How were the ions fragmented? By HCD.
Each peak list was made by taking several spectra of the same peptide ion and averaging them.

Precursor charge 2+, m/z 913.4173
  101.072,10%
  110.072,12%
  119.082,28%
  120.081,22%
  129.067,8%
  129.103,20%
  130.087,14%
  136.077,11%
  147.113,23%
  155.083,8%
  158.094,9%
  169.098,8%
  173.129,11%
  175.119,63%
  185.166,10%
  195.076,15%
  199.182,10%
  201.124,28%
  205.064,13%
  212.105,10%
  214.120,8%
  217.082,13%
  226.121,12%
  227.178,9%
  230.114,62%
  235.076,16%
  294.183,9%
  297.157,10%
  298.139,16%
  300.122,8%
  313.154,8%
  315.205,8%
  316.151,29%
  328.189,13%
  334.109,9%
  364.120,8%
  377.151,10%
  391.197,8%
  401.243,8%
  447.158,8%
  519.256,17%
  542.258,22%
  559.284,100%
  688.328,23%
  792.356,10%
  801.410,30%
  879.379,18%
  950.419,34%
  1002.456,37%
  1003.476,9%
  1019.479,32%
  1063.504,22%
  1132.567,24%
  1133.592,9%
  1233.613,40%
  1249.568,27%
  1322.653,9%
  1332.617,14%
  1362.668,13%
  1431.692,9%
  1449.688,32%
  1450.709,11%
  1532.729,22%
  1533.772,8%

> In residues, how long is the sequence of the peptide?
15 amino acid residues.

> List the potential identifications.
1) TQM[+15.9949]SETIW[+31.9898]LEPASER (prob. 99%)

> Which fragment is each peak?
m/z 101.072: immonium Q
m/z 158.094: y1-NH3
m/z 169.098: internal PA
m/z 175.119: y1
m/z 212.105: b2-H2O
m/z 217.082: internal SE
m/z 230.114: b2
m/z 235.076: internal M[+15.9949]S
m/z 298.139: internal EPA
m/z 313.154: b3-CH4SO
m/z 364.120: internal M[+15.9949]SE
m/z 377.151: b3
m/z 391.197: y3
m/z 447.158: b4-NH3
m/z 542.258: y5-NH3
m/z 559.284: y5
m/z 688.328: y6
m/z 801.410: y7
m/z 1002.456: y8-NH3
m/z 1003.476: y8-NH3 13C
m/z 1019.479: y8
m/z 1132.567: y9
m/z 1233.613: y10
m/z 1362.668: y11
m/z 1449.688: y12
m/z 1450.709: y12 13C
m/z 1532.729: y13-CH4SO

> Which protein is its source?
TraT complement resistance protein (traT, P13979), residues 38 to 52.

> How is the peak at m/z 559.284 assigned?
Assignment for m/z 559.284: y5, i.e. the last 5 residues (PASER), charge 1+.

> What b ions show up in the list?
b2 and b3.